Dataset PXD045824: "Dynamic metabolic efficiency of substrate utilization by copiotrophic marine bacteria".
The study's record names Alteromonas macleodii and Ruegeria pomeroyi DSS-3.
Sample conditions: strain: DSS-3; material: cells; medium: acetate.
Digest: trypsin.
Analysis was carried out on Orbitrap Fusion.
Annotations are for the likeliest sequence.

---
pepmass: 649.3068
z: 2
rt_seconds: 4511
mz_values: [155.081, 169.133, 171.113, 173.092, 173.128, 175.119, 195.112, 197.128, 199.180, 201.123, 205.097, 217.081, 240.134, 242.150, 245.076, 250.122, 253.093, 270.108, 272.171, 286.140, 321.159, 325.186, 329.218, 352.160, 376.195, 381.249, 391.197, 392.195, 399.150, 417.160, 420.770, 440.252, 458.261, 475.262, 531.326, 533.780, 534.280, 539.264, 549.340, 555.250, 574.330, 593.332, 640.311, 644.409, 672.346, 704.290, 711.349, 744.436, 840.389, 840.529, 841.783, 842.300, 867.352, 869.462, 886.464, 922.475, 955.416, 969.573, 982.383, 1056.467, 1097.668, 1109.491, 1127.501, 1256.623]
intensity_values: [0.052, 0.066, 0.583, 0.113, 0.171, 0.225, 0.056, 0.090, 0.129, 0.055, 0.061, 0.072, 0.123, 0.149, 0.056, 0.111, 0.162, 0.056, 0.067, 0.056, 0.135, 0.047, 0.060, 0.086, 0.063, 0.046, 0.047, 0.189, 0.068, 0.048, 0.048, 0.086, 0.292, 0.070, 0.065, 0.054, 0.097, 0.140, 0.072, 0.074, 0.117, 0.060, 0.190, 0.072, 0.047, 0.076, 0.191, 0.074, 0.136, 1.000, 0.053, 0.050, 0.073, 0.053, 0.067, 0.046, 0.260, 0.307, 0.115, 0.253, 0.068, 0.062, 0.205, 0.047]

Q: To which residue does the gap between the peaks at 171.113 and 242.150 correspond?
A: Here the gap is 71.037, a match for alanine (A) with its residue mass of 71.037.

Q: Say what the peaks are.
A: 171.113 is b2 | 242.150 is b3 | 250.122 is y2 | 321.159 is y3 | 325.186 is b4-H2O | 391.197 is int. ATFA | 392.195 is y4 | 417.160 is int. ATDE | 539.264 is y5 | 555.250 is y11-H2O++ | 640.311 is y6 | 711.349 is y7 | 840.389 is y8 | 955.416 is y9 | 1056.467 is y10 | 1109.491 is y11-H2O | 1127.501 is y11

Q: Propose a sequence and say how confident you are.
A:
1) GIATDEATFAACK: firm

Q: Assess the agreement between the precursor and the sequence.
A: The calculated value is m/z 649.3083, and the resulting error is -2.3 ppm.